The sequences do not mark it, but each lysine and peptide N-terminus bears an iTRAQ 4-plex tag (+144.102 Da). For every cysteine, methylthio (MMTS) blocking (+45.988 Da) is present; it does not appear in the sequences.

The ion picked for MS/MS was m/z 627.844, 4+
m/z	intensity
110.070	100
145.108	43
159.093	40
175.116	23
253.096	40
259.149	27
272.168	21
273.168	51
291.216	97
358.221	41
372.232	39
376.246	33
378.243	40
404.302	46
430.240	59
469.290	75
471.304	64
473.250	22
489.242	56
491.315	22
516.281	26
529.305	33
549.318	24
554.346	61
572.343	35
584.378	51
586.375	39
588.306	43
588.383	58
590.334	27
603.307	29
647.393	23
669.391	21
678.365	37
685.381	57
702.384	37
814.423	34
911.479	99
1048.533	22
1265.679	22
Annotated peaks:
175.116  y1 +R
272.168  y2 +P
685.381  y5 +WLN
814.423  y6 +E
911.479  y7 +P
1048.533  y8 +H
273.168  b1 +Q
372.232  b2 +V
471.304  b3 +V
572.343  b4 +T
554.346  b4-H2O
110.070  imm. H
159.093  imm. W
145.108  whole tag
Putative peptide: QVVTIHDVVPIDHPEWLNPR
Confidence in the match: near certain
Modified residues: only the fixed ones; Calculated mass: 2507.3407 Da; Share of listed intensity explained: 40%; Backbone bonds with an ion: 10 of 19; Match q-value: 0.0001

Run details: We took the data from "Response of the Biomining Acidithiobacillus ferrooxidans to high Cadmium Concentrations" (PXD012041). Sampled organism(s): Acidithiobacillus ferrooxidans ATCC 53993. Proteolysis was carried out with trypsin. For these measurements the instrument was TripleTOF 5600.